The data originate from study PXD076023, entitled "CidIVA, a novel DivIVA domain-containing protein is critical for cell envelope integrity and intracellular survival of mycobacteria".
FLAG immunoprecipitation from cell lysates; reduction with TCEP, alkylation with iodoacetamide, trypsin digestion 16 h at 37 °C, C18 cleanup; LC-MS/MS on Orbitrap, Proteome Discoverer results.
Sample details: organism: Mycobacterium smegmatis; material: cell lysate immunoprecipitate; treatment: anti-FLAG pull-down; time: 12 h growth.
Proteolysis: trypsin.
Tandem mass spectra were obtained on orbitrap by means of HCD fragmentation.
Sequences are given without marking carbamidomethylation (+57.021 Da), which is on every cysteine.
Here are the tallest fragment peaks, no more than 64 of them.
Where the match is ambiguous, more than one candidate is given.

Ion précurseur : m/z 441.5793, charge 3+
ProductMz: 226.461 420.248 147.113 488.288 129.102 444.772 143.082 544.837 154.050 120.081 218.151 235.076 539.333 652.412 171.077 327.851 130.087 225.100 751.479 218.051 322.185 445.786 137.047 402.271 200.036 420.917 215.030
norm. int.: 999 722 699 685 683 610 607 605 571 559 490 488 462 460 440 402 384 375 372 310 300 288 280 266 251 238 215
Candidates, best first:
1) SM[Oxidation]LSHVLHAIAK: very high, 99%
Chemical formula: C58H99N17O16S | Neutral mass: 1321.716 Da | Order not fixed by the main ion series: S1-M2, A9-I10
Ions assigned:
420.248 p-64^3
147.113 y1
488.288 y9^2
129.102 y1-18
444.772 y8^2
544.837 y10^2
218.151 y2
235.076 b2
539.333 y5
652.412 y6
171.077 b2-64
130.087 y1-17
225.100 SH internal
751.479 y7
322.185 LHA internal
402.271 y4